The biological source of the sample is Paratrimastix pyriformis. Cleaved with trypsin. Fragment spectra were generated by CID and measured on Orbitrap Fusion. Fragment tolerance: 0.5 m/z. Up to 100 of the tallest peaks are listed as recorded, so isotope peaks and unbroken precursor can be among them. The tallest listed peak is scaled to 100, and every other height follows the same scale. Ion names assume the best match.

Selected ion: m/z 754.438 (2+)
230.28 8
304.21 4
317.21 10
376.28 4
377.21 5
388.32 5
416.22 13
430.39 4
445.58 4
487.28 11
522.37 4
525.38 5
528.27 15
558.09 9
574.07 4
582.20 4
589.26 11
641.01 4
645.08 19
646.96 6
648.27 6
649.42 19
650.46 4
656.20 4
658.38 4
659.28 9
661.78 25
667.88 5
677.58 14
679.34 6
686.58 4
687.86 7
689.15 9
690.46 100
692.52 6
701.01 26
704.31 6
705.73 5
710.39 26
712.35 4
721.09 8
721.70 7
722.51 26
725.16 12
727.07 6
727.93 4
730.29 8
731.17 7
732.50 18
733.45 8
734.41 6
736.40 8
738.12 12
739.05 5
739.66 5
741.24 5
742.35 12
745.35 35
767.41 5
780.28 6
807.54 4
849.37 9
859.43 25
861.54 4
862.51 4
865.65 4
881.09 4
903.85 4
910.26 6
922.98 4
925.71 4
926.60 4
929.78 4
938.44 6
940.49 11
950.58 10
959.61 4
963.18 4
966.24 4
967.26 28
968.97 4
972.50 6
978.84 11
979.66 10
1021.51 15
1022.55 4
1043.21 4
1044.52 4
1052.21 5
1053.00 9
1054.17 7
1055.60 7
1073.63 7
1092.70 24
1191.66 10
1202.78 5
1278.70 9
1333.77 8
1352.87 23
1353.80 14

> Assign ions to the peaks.
649.42: y5+ | 849.37: y7+ | 950.58: y8+ | 1021.51: y9+ | 1092.70: y10+ | 1191.66: y11+ | 317.21: b1+ | 416.22: b2+ | 487.28: b3+ | 659.28: b5+ | 730.29: b6+ | 859.43: b7+ | 972.50: b8+ | 1073.63: b9+ | 1333.77: b11+ | 712.35: b6-H2O+ | 1055.60: b9-H2O+ | 388.32: a2+ | 745.35: precursor-H2O++ | 650.46: y5+ M+1 | 1022.55: y9+ M+1

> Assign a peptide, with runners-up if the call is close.
(+229.16)-SVAATAELTFIR
Reliability: 99%

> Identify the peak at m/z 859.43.
The peak at m/z 859.43 is assigned to b7+, which represents the first 7 residues (SVAATAE), charge 1+.

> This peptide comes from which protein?
Highly reducing polyketide synthase sdnO (PAPYR_8743, A0ABQ8UFG9), residues 3162 to 3173.